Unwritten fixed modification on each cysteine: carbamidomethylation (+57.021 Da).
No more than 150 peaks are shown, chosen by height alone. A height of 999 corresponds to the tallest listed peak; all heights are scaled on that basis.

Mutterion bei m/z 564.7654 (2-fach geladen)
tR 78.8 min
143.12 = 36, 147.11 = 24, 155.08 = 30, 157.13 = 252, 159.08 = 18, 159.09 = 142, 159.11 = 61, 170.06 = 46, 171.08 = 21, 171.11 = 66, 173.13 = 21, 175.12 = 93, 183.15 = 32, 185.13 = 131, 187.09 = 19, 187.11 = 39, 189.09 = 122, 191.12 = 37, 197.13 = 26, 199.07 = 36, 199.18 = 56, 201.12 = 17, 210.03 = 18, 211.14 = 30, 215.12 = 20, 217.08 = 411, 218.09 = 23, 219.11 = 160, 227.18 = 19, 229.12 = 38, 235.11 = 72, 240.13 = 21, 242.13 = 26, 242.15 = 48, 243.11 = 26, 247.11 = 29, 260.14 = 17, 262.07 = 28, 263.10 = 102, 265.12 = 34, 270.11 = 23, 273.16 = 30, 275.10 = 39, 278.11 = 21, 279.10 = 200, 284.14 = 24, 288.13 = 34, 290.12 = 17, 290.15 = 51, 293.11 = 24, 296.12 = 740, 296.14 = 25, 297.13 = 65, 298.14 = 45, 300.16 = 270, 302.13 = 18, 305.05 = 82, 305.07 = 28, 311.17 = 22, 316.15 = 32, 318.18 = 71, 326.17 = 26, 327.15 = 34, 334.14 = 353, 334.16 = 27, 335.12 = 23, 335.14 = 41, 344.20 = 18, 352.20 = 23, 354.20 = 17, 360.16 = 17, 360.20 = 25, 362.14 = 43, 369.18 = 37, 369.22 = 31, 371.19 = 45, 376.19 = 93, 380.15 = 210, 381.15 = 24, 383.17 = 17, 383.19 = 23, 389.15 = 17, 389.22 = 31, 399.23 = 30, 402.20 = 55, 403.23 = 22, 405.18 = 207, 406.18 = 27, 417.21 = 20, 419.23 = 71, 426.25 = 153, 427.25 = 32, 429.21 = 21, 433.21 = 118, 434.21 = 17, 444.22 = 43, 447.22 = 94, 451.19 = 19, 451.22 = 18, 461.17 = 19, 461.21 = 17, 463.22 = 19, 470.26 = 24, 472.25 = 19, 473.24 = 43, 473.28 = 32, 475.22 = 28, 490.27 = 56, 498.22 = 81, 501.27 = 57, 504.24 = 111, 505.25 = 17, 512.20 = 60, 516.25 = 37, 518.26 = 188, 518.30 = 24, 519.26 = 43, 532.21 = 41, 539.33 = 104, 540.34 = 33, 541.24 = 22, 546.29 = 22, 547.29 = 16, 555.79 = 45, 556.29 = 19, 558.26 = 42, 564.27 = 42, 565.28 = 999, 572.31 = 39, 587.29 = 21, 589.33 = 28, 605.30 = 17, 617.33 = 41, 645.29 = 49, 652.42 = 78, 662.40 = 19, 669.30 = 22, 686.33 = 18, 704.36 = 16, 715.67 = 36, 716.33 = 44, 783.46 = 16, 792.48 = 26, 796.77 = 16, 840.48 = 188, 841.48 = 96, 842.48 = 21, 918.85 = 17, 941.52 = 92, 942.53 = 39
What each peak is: 296.12 (y2 +YN); 512.20 (y4 +SE); 185.13 (b2 +AL); 300.16 (b3 +D); 447.22 (b4 +F); 518.26 (b5 +A); 617.33 (b6 +V); 704.36 (b7 +S); 278.11 (y2-H2O); 279.10 (y2-NH3); 429.21 (b4-H2O); 157.13 (a2); 419.23 (a4); 490.27 (a5); 589.33 (a6); 298.14 (int VSE-H2O); 316.15 (int VSE); 318.18 (int FAV); 334.14 (int DFA); 362.14 (int SEY-H2O); 376.19 (int LDF); 380.15 (int SEY); 433.21 (int DFAV); 297.13 (y2 iso1); 335.14 (int DFA iso1); 381.15 (int SEY iso1); 434.21 (int DFAV iso1); 519.26 (b5 iso1)
First choice: ALDFAVSEYN
Confidence in the match: very strong, 98%
Molecular formula: C51H73N11O18
Theoretical neutral mass: 1127.5135 Da
Precursor mass error: +2.4 ppm
Cleavages seen: 7 of 9
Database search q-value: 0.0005
Source protein: Cystatin-C (Cst3, P21460)
Protein's organism: Mus musculus
Neutral mass: 1127.516 Da
Order not shown by the fragments: A1-L2, Y9-N10

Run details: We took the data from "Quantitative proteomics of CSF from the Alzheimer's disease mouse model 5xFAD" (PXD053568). Derived from Mus musculus. The study tests how amyloid pathology in the 5xFAD Alzheimer's disease mouse model changes the cerebrospinal fluid proteome, using an improved CSF collection method. CSF from 7-month-old 5xFAD mice and wild-type littermates (n = 5 each) was analysed by label-free LC-MS/MS with both data-dependent and data-independent acquisition. The digest was prepared with trypsin. Acquisition details: instrument Q Exactive HF, fragmentation HCD.